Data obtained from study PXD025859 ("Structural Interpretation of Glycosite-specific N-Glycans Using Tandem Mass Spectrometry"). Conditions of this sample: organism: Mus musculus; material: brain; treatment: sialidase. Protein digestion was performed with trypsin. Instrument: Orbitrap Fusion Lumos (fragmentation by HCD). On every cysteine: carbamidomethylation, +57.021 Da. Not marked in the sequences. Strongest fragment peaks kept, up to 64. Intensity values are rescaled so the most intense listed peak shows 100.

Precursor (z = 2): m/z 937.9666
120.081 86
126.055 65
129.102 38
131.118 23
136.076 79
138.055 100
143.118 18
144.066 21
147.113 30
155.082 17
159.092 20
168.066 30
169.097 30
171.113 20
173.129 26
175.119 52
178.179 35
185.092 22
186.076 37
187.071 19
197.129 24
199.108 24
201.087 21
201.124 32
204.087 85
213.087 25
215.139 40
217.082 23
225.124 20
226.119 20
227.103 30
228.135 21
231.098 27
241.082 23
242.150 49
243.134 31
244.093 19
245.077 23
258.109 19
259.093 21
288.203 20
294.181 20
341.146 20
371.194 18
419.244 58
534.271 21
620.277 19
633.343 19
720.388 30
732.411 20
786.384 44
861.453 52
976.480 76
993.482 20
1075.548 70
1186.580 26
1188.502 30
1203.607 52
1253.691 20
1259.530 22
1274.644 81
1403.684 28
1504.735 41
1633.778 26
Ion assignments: 1274.644 y(11), 976.480 y(8), 1075.548 y(9), 419.244 y(3), 175.119 y(1), 1203.607 y(10), 861.453 y(7), 242.150 b(2), 1504.735 y(13), 1403.684 y(12), 1186.580 y(10)-NH3, 1633.778 y(14), 534.271 y(4), 732.411 y(6), 225.124 b(2)-NH3, 633.343 y(5), 371.194 b(3)
Best hit: LQQ(deam)TQ(deam)AQVDEVVDIMR (98%)
PTMs: deamidation on Q3 and deamidation on Q5 | Formula: C78H131N21O30S | Precursor mass error: +5.1 ppm | Neutral mass: 1873.919 Da | Stretches of unproven order: L1-Q2, I14-M15